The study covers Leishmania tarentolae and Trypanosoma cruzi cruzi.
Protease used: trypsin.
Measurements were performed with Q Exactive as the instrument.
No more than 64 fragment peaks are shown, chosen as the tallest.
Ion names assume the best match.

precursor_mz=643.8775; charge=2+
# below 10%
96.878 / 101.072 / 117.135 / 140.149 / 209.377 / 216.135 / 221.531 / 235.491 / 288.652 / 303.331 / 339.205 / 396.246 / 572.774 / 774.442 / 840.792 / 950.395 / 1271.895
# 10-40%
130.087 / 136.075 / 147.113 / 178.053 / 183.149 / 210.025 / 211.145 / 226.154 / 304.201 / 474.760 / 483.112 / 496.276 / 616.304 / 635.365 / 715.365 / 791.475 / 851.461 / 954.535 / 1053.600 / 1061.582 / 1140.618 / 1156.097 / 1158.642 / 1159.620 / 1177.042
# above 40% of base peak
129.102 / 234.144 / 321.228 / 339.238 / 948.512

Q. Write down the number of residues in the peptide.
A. Its length is 11 residues.

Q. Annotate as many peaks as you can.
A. 147.113 y1, 234.144 y2, 496.276 y4, 851.461 y7, 948.512 y8, 474.760 y8++, 1061.582 y9, 1158.642 y10, 226.154 b2, 339.238 b3, 791.475 b7, 396.246 b7++, 954.535 b8, 1053.600 b9, 129.102 y1-H2O, 130.087 y1-NH3, 216.135 y2-H2O, 321.228 b3-H2O, 774.442 b7-NH3, 635.365 precursor-NH3++, 183.149 int. PL-CO, 211.145 int. PL, 339.205 int. LPQ, 616.304 int. PQVQY, 101.072 immonium Q, 136.075 immonium Y

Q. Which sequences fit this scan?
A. KPLPQVQYVSK
Estimated confidence: 99%

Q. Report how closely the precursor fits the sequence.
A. We calculate m/z 643.8770, so the error is +0.8 ppm.